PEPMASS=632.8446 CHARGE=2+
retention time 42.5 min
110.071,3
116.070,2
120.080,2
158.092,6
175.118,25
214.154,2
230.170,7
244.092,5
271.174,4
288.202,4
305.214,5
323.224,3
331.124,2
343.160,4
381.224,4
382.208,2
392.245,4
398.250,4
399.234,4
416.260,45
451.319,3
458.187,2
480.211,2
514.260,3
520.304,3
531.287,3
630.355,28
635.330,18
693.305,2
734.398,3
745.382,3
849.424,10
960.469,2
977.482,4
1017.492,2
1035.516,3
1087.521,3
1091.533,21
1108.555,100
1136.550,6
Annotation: 175.118 is y1, 288.202 is y2, 416.260 is y3, 531.287 is y4, 630.355 is y5, 745.382 is y6, 392.245 is b1, 520.304 is b2, 635.330 is b3, 734.398 is b4, 849.424 is b5, 977.482 is b6, 158.092 is y1-NH3, 271.174 is y2-NH3, 398.250 is y3-H2O, 399.234 is y3-NH3, 514.260 is y4-NH3, 244.092 is internal QD, 343.160 is internal QDV, 458.187 is internal QDVD, 305.214 is tag ion
Suggested sequence: (+304.21)-SQDVDQLR - 99%
PTMs: a TMTpro tag on the N-terminus | Molecular formula: C46[13C]7H90N14[15N]2O19 | Calculated mass: 1263.6744 Da | Precursor mass error: +0.2 ppm | Explained intensity: 52% | Cleavages seen: 7 of 7 | Source protein: Sister chromatid cohesion protein PDS5 homolog A (Pds5a, Q6A026) | Organism: Mus musculus | Neutral mass: 1263.675 Da

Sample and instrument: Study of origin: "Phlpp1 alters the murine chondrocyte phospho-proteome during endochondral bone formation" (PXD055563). The sample material stems from Mus musculus. Sample details: material: chondrocytes; extract: total protein (unenriched); fraction: 12. The proteins were cleaved with trypsin. Data were collected on Orbitrap Fusion Lumos.